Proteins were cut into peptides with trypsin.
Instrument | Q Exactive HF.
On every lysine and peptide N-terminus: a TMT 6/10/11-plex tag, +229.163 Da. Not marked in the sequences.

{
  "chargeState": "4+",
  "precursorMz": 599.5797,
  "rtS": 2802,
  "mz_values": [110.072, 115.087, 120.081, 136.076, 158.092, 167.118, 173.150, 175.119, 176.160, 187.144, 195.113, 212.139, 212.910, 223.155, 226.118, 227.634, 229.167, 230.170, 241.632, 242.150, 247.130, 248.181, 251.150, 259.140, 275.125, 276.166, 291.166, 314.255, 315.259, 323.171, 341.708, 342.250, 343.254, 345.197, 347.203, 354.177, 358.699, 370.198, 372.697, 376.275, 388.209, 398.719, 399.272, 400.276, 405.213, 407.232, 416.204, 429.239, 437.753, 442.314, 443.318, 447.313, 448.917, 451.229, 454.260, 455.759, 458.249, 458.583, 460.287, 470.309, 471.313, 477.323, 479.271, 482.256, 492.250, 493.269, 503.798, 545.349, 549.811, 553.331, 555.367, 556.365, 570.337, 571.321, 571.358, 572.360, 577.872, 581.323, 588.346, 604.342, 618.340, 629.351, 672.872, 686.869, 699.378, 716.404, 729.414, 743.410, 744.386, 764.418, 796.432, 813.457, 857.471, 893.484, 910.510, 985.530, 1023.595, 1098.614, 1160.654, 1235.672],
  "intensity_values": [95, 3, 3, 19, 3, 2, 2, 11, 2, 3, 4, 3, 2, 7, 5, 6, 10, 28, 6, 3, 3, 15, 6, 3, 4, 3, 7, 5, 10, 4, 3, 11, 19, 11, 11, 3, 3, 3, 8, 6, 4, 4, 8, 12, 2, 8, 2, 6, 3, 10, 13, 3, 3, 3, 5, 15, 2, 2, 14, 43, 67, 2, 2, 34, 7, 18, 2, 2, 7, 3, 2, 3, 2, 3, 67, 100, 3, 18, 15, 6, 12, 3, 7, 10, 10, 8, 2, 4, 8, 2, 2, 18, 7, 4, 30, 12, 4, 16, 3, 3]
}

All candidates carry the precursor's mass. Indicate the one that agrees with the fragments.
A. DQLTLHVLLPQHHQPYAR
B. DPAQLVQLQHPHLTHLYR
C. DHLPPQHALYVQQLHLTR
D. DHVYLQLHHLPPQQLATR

DHVYLQLHHLPPQQLATR, choice D.

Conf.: near certain
Assignments: y1 = 175.119 | y2 = 276.166 | y3 = 347.203 | y4 = 460.287 | y5 = 588.346 | y6 = 716.404 | y7 = 813.457 | y7++ = 407.232 | y8 = 910.510 | y8++ = 455.759 | y9 = 1023.595 | y10 = 1160.654 | y16++++ = 479.271 | b1 = 345.197 | b2 = 482.256 | b2++ = 241.632 | b3 = 581.323 | b3++ = 291.166 | b4 = 744.386 | b4++ = 372.697 | b5 = 857.471 | b5++ = 429.239 | b6 = 985.530 | b6++ = 493.269 | b7 = 1098.614 | b7++ = 549.811 | b8 = 1235.672 | b8++ = 618.340 | b9++ = 686.869 | b9+++ = 458.249 | b10++ = 743.410 | y1-NH3 = 158.092 | y2-NH3 = 259.140 | y5-H2O = 570.337 | y5-NH3 = 571.321 | y6-NH3 = 699.378 | y7-NH3 = 796.432 | y7-NH3++ = 398.719 | y8-NH3 = 893.484 | a2 = 454.260 | a3 = 553.331 | int(PP-CO) = 167.118 | int(PP) = 195.113 | int(LH-CO) = 223.155 | int(PQ) = 226.118 | int(LQ) = 242.150 | int(HH-CO) = 247.130 | int(LH) = 251.150 | int(HH) = 275.125 | int(PPQ) = 323.171 | int(PQQ) = 354.177 | int(LHH) = 388.209 | int(YLQ) = 405.213 | int(PPQQ) = 451.229 | Imm-H = 110.072 | Imm-Y = 136.076 | tag ion = 230.170 | b9+++ iso1 = 458.583